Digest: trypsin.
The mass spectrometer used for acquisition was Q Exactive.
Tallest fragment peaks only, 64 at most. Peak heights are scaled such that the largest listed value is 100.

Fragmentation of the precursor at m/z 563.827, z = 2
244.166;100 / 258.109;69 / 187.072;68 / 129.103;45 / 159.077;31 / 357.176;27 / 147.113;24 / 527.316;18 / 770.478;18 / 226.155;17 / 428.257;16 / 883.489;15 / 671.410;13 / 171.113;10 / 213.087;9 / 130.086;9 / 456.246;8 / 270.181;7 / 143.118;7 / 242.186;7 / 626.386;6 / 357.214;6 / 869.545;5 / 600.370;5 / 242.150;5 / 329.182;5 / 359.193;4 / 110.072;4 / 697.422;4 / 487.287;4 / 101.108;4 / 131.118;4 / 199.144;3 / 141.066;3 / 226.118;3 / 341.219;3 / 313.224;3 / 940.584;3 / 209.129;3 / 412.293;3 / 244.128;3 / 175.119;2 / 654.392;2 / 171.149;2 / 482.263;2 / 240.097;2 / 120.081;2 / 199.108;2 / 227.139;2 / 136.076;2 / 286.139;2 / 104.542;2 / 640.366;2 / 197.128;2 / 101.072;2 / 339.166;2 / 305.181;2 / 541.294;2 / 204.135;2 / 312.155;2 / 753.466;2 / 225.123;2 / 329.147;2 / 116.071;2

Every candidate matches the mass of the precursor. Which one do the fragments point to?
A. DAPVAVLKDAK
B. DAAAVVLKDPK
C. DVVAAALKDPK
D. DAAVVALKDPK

D. Matches among the b and y ions: 3 for A, 12 for B, 9 for C and 15 for D.

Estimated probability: 0.99
Identified fragments: 101.11 (imm. K), 129.10 (y1-H2O), 130.09 (y1-NH3), 143.12 (int(AV-CO)), 147.11 (y1), 159.08 (a2), 171.11 (int(AV)), 171.15 (int(VV-CO)), 187.07 (b2), 199.14 (int(VV)), 213.09 (int(DP)), 226.16 (y2-H2O), 227.14 (y2-NH3), 240.10 (b3-H2O), 242.15 (int(AAV)), 242.19 (int(LK)), 244.13 (int(KD)), 244.17 (y2), 258.11 (b3), 270.18 (int(AVV)), 313.22 (int(ALK)), 329.18 (a4), 339.17 (b4-H2O), 341.22 (int(AAVV)), 357.18 (b4), 357.21 (int(LKD)), 359.19 (y3), 412.29 (int(VALK)), 456.25 (b5), 482.26 (b10-NH3^2+), 487.29 (y4), 600.37 (y5), 640.37 (b7), 671.41 (y6), 770.48 (y7), 869.55 (y8), 883.49 (b9), 940.58 (y9)